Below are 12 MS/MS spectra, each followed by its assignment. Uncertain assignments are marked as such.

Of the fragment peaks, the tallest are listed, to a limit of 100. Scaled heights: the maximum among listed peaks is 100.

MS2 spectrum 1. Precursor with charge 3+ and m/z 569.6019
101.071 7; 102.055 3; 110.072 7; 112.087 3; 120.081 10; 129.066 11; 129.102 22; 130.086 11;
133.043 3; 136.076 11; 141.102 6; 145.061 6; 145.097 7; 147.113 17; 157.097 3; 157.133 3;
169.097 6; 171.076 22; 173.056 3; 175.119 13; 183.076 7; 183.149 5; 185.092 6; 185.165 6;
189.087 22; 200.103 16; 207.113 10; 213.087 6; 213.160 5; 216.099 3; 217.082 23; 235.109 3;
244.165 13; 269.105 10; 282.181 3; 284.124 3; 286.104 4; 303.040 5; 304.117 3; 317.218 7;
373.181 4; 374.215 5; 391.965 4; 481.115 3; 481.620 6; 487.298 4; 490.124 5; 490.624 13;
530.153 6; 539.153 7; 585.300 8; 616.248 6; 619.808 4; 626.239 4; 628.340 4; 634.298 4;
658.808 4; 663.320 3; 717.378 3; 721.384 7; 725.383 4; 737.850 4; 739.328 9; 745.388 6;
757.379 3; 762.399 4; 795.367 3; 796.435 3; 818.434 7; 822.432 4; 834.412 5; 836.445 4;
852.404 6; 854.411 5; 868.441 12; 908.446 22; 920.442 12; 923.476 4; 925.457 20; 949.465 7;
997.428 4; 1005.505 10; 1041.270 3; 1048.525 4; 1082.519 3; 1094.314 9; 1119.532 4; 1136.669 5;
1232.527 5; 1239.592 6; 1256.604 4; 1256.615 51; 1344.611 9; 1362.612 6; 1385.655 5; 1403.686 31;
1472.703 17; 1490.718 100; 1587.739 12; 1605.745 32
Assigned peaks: 147.113 (y1+), 317.218 (y3+), 796.435 (y6+), 585.300 (y9++), 1256.615 (y10+), 1403.686 (y11+), 1490.718 (y12+), 1605.745 (y13+), 217.082 (b2+), 304.117 (b3+), 129.102 (y1-H2O+), 130.086 (y1-NH3+), 1239.592 (y10-NH3+), 619.808 (y10-H2O++), 1472.703 (y12-H2O+), 1587.739 (y13-H2O+), 286.104 (b3-H2O+), 189.087 (a2+), 207.113 (internal SF-CO), 235.109 (internal SF), 102.055 (imm(E)), 110.072 (imm(H)), 112.087 (imm(R-NH3)), 120.081 (imm(F)), 133.043 (imm(C(cam)))
Interpretation: TDSFSC[+57.0215]NVRH[+57.0215]EGLK
Estimated confidence: 60%
Could also be: TDSFSC[+57.0215]NVRHE[+57.0215]GLK, 10%; something else, 30%

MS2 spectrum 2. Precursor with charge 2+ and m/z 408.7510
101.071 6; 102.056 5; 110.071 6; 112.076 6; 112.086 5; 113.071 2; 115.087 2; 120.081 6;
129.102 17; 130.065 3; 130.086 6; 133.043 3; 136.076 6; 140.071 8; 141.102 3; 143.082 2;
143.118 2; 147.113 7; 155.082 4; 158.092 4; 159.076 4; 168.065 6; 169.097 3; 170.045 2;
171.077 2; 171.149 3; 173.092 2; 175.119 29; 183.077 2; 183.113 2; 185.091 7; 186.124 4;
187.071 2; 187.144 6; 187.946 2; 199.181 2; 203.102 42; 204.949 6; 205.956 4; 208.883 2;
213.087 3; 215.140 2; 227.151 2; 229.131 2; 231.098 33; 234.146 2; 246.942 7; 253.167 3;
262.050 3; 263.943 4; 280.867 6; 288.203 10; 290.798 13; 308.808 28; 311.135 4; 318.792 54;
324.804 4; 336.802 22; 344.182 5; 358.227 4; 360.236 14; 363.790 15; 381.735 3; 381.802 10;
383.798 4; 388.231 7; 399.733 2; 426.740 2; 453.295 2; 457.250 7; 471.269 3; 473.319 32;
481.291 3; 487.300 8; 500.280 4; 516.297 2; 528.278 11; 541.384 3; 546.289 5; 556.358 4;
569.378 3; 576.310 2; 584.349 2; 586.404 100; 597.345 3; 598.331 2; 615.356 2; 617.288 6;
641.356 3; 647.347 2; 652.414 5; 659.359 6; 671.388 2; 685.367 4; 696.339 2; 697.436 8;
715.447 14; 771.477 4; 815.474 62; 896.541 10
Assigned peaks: 175.119 (y1+), 288.203 (y2+), 473.319 (y4+), 586.404 (y5+), 715.447 (y6+), 358.227 (y6++), 231.098 (b2+), 344.182 (b3+), 158.092 (y1-NH3+), 569.378 (y5-NH3+), 697.436 (y6-H2O+), 213.087 (b2-H2O+), 203.102 (a2+), 102.056 (imm(E)), 112.086 (imm(R-NH3))
Interpretation: TEIGKIR
Estimated confidence: 95%
Cleavages seen: 5 of 6; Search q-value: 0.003

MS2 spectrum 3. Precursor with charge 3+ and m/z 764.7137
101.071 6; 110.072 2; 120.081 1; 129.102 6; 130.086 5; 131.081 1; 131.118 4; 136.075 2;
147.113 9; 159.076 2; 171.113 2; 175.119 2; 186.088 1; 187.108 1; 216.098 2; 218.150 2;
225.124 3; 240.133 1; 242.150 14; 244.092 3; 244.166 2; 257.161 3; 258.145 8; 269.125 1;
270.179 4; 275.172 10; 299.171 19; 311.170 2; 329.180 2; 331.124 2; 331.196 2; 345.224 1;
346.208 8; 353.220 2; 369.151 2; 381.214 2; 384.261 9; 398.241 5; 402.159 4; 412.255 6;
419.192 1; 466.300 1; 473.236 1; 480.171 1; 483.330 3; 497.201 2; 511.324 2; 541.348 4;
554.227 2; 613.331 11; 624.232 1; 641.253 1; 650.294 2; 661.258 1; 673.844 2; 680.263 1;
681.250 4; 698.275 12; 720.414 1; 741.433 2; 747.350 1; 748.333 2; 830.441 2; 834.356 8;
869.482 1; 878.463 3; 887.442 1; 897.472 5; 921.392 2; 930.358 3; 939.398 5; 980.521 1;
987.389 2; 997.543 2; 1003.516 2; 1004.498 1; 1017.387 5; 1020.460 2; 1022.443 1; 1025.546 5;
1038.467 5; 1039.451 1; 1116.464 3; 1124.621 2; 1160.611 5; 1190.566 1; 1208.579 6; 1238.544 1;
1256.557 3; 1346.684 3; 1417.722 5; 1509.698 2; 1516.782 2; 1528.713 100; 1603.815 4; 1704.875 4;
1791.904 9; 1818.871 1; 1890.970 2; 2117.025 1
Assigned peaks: 147.113 (y1+), 244.166 (y2+), 331.196 (y3+), 613.331 (y6+), 741.433 (y7+), 869.482 (y8+), 997.543 (y9+), 1160.611 (y10+), 1346.684 (y11+), 673.844 (y11++), 1417.722 (y12+), 1516.782 (y13+), 1603.815 (y14+), 1704.875 (y15+), 1791.904 (y16+), 1890.970 (y17+), 159.076 (b2+), 402.159 (b4+), 129.102 (y1-H2O+), 130.086 (y1-NH3+), 980.521 (y9-NH3+), 887.442 (y16-H2O++), 2117.025 (y19-NH3+), 269.125 (b3-H2O+), 131.081 (a2+), 240.133 (internal SVA-H2O), 258.145 (internal SVA), 331.124 (internal SQD), 101.071 (imm(Q)), 136.075 (imm(Y))
Interpretation: ASQDVSTSVAWYQQKPGQSPK
Estimated confidence: 75%
Could also be: something else, 25%

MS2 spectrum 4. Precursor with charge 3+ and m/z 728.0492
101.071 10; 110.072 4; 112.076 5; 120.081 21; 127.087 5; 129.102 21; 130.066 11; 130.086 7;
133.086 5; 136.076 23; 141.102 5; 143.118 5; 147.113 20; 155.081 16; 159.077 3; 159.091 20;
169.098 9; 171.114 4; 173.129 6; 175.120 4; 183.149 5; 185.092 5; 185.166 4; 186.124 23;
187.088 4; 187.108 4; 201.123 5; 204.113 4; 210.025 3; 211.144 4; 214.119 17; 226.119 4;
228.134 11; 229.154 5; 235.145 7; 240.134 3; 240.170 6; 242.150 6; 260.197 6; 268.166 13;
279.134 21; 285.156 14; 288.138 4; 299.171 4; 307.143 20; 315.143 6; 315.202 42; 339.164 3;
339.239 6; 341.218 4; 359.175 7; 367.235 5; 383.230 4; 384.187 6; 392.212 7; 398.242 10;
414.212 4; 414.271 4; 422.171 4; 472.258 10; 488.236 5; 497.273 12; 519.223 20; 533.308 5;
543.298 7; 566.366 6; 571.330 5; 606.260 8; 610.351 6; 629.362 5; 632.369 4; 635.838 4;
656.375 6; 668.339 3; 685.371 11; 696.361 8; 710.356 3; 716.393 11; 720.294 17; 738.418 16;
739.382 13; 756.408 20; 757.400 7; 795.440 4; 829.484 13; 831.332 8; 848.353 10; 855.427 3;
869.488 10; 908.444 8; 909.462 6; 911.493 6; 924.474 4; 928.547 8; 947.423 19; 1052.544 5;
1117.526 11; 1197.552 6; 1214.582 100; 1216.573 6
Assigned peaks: 147.113 (y1+), 307.143 (y2+), 422.171 (y3+), 519.223 (y4+), 606.260 (y5+), 720.294 (y6+), 848.353 (y7+), 947.423 (y8+), 1117.526 (y10+), 1214.582 (y11+), 214.119 (b2+), 285.156 (b3+), 398.242 (b4+), 685.371 (b6+), 756.408 (b7+), 869.488 (b8+), 533.308 (b10++), 129.102 (y1-H2O+), 130.086 (y1-NH3+), 831.332 (y7-NH3+), 1197.552 (y11-NH3+), 668.339 (b6-NH3+), 739.382 (b7-NH3+), 186.124 (a2+), 268.166 (internal PGI), 341.218 (internal K[+27.9949]AI), 359.175 (internal MK[+27.9949]A), 367.235 (internal IVPG), 472.258 (internal AIMK[+27.9949]), 101.071 (imm(Q))
Interpretation: NVAIMK[+27.9949]AIVPGIVQNSPDC[+57.0215]K
Estimated confidence: 90%
Cleavages seen: 16 of 19; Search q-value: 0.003

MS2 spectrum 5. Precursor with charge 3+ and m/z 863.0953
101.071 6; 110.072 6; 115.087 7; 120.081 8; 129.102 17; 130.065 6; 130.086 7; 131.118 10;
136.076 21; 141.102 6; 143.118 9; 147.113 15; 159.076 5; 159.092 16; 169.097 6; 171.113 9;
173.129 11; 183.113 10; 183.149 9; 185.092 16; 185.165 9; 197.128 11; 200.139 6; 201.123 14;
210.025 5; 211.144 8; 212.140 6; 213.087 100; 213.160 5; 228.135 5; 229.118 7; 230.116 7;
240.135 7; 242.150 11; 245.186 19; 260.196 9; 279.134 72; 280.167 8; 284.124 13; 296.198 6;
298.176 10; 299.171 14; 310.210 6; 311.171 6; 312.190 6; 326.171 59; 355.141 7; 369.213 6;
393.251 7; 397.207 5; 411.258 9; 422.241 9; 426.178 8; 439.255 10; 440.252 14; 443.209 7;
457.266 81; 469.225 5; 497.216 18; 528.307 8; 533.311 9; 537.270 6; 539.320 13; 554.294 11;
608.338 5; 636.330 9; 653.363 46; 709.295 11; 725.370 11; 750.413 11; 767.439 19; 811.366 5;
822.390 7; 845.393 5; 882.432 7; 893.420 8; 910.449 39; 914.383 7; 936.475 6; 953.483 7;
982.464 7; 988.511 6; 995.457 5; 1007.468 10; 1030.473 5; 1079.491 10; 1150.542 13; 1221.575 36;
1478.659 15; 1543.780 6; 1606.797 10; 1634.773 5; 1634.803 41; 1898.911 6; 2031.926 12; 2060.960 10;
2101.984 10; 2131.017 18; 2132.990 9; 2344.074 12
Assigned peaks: 245.186 (y2+), 457.266 (y4+), 528.307 (y5+), 953.483 (y9+), 197.128 (b2+), 310.210 (b3+), 411.258 (b4+), 539.320 (b5+), 653.363 (b6+), 750.413 (b7+), 910.449 (b8+), 1634.803 (b14+), 2131.017 (b19+), 439.255 (y4-H2O+), 2031.926 (y18-NH3+), 393.251 (b4-H2O+), 636.330 (b6-NH3+), 893.420 (b8-NH3+), 240.135 (internal AAP), 284.124 (internal APD), 312.190 (internal PIT), 326.171 (internal PDL), 355.141 (internal PC[+57.0215]P), 397.207 (internal APDL), 426.178 (internal PPC[+57.0215]A), 440.252 (internal PITQ), 497.216 (internal PPC[+57.0215]AA), 554.294 (internal PITQN), 725.370 (internal PPLKEC[+57.0215]), 101.071 (imm(Q))
Interpretation: VPITQNPC[+57.0215]PPLKEC[+57.0215]PPC[+57.0215]AAPDLL
Estimated confidence: 99%
Cleavages seen: 11 of 22; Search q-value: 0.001

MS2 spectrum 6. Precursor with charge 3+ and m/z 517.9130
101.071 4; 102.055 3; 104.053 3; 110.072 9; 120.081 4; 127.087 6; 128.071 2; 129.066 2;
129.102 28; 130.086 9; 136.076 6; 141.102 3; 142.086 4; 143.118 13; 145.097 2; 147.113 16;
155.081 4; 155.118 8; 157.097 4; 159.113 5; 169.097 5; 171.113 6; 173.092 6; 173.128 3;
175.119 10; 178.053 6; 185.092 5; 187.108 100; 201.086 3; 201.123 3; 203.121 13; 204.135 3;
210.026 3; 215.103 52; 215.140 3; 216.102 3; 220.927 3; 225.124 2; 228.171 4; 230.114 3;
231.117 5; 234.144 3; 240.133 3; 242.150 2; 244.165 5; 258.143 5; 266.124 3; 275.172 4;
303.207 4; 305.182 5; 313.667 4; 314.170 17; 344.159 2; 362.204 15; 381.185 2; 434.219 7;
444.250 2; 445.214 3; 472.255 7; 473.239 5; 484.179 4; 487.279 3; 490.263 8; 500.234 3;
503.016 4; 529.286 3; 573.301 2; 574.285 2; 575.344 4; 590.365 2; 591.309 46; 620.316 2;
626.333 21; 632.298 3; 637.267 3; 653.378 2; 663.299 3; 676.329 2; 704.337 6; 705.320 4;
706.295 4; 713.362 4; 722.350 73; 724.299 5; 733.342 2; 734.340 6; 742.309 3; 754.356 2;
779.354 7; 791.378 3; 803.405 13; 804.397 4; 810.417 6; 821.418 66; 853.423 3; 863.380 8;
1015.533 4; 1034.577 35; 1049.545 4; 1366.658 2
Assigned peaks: 147.113 (y1+), 472.255 (y4+), 529.286 (y5+), 626.333 (y6+), 313.667 (y6++), 713.362 (y7+), 810.417 (y8+), 129.066 (b2+), 266.124 (b3+), 742.309 (b9+), 129.102 (y1-H2O+), 130.086 (y1-NH3+), 637.267 (b8-H2O+), 724.299 (b9-H2O+), 101.071 (a2+), 104.053 (imm(M)), 110.072 (imm(H))
Interpretation: AGHAGSSSSPSPGPPMK
Estimated confidence: 90%
Cleavages seen: 8 of 16; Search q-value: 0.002

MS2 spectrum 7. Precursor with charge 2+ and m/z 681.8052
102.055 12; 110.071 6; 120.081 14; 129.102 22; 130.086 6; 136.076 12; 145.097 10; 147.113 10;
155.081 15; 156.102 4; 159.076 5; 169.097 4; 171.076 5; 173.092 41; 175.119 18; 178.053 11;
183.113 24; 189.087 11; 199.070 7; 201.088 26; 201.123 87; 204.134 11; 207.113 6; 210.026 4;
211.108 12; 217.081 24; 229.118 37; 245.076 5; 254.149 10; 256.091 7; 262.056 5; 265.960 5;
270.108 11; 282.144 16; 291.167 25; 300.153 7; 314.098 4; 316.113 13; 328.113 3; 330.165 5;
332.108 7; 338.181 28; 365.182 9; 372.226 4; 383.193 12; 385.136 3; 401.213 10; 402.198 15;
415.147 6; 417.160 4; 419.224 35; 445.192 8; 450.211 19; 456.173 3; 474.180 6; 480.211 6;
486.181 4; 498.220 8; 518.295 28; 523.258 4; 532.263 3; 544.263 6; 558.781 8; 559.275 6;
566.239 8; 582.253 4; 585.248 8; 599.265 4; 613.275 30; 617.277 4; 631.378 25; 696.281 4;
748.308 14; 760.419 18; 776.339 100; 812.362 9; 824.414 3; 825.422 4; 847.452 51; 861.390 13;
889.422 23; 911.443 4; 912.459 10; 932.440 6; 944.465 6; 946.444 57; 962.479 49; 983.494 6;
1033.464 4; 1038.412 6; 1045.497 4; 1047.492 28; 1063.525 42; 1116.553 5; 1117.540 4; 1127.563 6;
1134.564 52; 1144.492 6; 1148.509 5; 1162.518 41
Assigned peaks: 175.119 (y1+), 450.211 (y3+), 613.275 (y4+), 776.339 (y5+), 889.422 (y6+), 946.444 (y7+), 1047.492 (y8+), 1162.518 (y9+), 201.088 (b2+), 316.113 (b3+), 417.160 (b4+), 474.180 (b5+), 456.173 (b5-H2O+), 173.092 (a2+), 102.055 (imm(E)), 136.076 (imm(Y))
Interpretation: AEDTGIYYC[+71.0371]TR
Estimated confidence: 75%
Could also be: something else, 25%

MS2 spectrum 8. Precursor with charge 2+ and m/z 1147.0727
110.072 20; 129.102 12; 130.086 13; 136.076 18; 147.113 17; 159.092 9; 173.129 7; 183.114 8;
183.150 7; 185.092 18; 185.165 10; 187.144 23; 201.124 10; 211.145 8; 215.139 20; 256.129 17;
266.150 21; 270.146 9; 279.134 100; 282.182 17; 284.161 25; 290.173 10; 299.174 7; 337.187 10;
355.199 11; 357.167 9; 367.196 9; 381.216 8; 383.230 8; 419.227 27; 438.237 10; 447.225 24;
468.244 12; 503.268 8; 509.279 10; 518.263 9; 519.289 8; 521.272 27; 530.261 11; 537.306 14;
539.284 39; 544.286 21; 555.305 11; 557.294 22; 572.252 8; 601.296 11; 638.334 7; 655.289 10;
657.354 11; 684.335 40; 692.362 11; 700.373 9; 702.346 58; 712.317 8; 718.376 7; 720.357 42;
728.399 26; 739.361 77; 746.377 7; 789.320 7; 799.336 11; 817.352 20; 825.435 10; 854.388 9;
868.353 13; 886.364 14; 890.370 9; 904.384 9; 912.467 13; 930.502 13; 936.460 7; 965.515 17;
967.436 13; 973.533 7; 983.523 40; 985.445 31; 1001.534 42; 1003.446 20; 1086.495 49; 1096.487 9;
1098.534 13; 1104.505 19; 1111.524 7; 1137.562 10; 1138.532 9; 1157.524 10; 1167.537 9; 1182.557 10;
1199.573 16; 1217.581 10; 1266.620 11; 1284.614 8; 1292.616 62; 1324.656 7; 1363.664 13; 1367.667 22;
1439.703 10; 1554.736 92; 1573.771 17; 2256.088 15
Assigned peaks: 290.173 (y3+), 936.460 (y11+), 1096.487 (y12+), 1292.616 (y14+), 1363.664 (y15+), 1573.771 (y17+), 557.294 (b6+), 720.357 (b7+), 930.502 (b9+), 1001.534 (b10+), 185.092 (b2-H2O+), 256.129 (b3-H2O+), 539.284 (b6-H2O+), 702.346 (b7-H2O+), 912.467 (b9-H2O+), 983.523 (b10-H2O+), 1554.736 (b16-H2O+), 692.362 (a7+), 973.533 (a10+), 266.150 (internal PSV-H2O), 270.146 (internal TAP), 282.182 (internal PLA), 284.161 (internal PSV), 355.199 (internal APSV), 447.225 (internal PSVY), 572.252 (internal PVC[+57.0215]GGT), 638.334 (internal PLAPVC[+57.0215]), 136.076 (imm(Y))
Interpretation: TTAPSVYPLAPVC[+57.0215]GGTTGSSVTLG
Estimated confidence: 90%
Cleavages seen: 7 of 23; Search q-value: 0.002

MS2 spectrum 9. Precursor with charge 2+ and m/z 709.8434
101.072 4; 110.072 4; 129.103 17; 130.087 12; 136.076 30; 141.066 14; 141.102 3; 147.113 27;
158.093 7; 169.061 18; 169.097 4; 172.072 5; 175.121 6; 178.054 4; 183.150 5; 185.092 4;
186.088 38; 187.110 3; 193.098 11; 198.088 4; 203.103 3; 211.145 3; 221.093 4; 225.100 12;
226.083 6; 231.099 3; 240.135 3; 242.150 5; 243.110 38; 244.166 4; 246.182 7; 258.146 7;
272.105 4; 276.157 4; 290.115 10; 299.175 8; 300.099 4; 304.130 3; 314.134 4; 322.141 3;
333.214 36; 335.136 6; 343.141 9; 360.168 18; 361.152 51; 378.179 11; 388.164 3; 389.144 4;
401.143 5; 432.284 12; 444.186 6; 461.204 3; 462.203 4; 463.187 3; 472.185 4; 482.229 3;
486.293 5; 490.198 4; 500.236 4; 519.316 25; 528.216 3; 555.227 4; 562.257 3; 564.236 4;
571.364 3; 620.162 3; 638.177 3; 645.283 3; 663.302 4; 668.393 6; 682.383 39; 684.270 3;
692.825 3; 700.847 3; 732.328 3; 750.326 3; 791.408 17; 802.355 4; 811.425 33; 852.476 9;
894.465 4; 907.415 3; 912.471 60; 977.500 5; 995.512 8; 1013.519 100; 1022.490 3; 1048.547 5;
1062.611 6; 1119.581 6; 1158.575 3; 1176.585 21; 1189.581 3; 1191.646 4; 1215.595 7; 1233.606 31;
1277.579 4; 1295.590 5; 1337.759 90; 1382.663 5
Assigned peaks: no ion series assigned
Interpretation: no reliable match

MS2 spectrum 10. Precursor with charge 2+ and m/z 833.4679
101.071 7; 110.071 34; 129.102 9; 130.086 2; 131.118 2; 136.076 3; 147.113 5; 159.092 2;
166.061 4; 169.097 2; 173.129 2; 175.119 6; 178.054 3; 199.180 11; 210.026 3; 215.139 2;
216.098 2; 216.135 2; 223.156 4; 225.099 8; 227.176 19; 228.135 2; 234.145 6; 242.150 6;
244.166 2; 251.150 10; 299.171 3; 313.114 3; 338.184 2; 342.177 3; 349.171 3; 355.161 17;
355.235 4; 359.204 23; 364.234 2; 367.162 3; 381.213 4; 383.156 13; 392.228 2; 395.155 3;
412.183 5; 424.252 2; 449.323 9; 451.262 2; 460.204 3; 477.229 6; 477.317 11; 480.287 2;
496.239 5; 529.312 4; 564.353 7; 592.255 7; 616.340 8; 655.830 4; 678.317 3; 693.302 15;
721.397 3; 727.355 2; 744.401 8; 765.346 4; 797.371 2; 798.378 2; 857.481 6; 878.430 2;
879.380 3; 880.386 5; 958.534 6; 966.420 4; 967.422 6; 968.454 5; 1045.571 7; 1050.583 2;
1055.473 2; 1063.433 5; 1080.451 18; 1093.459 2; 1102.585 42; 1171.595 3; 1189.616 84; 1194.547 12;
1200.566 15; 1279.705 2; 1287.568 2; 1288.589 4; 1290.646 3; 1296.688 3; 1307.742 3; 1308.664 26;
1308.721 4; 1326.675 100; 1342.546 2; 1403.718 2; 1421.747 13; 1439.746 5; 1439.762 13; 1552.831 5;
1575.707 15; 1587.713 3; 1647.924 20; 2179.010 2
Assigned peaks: 175.119 (y1+), 359.204 (y3+), 529.312 (y5+), 616.340 (y6+), 744.401 (y7+), 857.481 (y8+), 958.534 (y9+), 1045.571 (y10+), 1102.585 (y11+), 1189.616 (y12+), 1326.675 (y13+), 1439.762 (y14+), 1552.831 (y15+), 227.176 (b2+), 477.317 (b4+), 564.353 (b5+), 1050.583 (b10+), 1307.742 (b13+), 342.177 (y3-NH3+), 1171.595 (y12-H2O+), 1308.664 (y13-H2O+), 1421.747 (y14-H2O+), 199.180 (a2+), 449.323 (a4+), 215.139 (internal TL), 216.098 (internal QS), 223.156 (internal IH-CO), 225.099 (internal HS), 242.150 (internal LQ), 251.150 (internal IH), 338.184 (internal IHS), 364.234 (internal LIH), 101.071 (imm(Q)), 110.071 (imm(H))
Interpretation: LLIHSGSTLQSGIPSR
Estimated confidence: 75%
Could also be: something else, 25%

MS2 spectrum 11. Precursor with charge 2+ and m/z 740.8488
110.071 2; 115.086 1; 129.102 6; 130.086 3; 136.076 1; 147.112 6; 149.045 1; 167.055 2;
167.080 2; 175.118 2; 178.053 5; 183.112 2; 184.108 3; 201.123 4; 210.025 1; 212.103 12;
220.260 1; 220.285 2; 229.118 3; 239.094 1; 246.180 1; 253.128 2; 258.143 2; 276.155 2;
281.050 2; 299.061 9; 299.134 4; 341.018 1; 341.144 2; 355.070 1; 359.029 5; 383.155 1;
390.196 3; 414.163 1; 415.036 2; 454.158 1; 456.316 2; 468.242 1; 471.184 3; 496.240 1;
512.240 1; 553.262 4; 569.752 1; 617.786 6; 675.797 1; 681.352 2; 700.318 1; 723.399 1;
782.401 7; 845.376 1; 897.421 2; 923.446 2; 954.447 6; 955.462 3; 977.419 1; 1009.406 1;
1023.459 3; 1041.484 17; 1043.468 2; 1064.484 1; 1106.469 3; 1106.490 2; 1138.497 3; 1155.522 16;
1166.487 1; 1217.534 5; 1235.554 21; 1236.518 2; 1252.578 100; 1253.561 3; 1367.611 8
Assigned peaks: 147.112 (y1+), 276.155 (y2+), 390.196 (y3+), 553.262 (y4+), 681.352 (y5+), 782.401 (y6+), 954.447 (y8+), 1041.484 (y9+), 1155.522 (y10+), 1252.578 (y11+), 1367.611 (y12+), 229.118 (b2+), 129.102 (y1-H2O+), 130.086 (y1-NH3+), 258.143 (y2-H2O+), 1023.459 (y9-H2O+), 512.240 (y9-H2O++), 1138.497 (y10-NH3+), 569.752 (y10-NH3++), 1235.554 (y11-NH3+), 617.786 (y11-H2O++), 675.797 (y12-NH3++), 201.123 (a2+), 184.108 (internal PN-CO), 212.103 (internal PN), 299.134 (internal PNS), 414.163 (internal DPNS), 471.184 (internal PNSDG), 136.076 (imm(Y))
Interpretation: IDPNSDGTKYNEK
Estimated confidence: 98%
Cleavages seen: 11 of 12; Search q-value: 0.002

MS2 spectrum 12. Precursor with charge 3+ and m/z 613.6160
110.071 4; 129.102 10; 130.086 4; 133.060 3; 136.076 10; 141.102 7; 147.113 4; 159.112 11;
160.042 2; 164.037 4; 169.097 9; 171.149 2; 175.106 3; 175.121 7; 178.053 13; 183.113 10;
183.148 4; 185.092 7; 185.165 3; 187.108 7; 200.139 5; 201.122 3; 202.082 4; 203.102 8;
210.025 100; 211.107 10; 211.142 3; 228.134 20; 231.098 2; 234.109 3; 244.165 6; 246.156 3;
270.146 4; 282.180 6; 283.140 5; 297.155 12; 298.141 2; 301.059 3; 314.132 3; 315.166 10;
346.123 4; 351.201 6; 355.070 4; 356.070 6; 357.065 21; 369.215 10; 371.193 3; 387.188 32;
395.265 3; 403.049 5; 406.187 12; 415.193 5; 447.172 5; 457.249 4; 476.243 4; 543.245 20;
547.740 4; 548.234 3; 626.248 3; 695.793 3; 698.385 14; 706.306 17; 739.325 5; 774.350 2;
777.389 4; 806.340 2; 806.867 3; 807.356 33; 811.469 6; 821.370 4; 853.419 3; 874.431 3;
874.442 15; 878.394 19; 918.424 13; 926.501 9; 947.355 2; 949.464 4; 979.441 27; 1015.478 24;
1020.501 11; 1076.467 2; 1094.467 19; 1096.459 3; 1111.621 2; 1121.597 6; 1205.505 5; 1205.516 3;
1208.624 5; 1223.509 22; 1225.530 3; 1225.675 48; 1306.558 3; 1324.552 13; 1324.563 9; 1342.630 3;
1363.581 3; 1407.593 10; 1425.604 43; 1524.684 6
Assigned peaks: 175.121 (y1+), 246.156 (y2+), 406.187 (y3+), 543.245 (y4+), 706.306 (y5+), 807.356 (y6+), 878.394 (y7+), 979.441 (y8+), 1094.467 (y9+), 547.740 (y9++), 1223.509 (y10+), 1324.563 (y11+), 1425.604 (y12+), 1524.684 (y13+), 228.134 (b2+), 315.166 (b3+), 1076.467 (y9-H2O+), 1205.505 (y10-H2O+), 1306.558 (y11-H2O+), 1407.593 (y12-H2O+), 211.107 (b2-NH3+), 297.155 (b3-H2O+), 298.141 (b3-NH3+), 200.139 (a2+), 346.123 (internal TED), 447.172 (internal TTED), 110.071 (imm(H)), 136.076 (imm(Y))
Interpretation: LNSVTTEDTATYHC[+57.0215]AR
Estimated confidence: 75%
Could also be: something else, 25%

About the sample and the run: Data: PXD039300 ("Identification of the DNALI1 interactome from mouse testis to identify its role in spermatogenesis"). The origin of the sample is Mus musculus. The enzyme used for digestion was trypsin. Processing: isotope clusters collapsed and converted to charge 1; other peaks left as measured.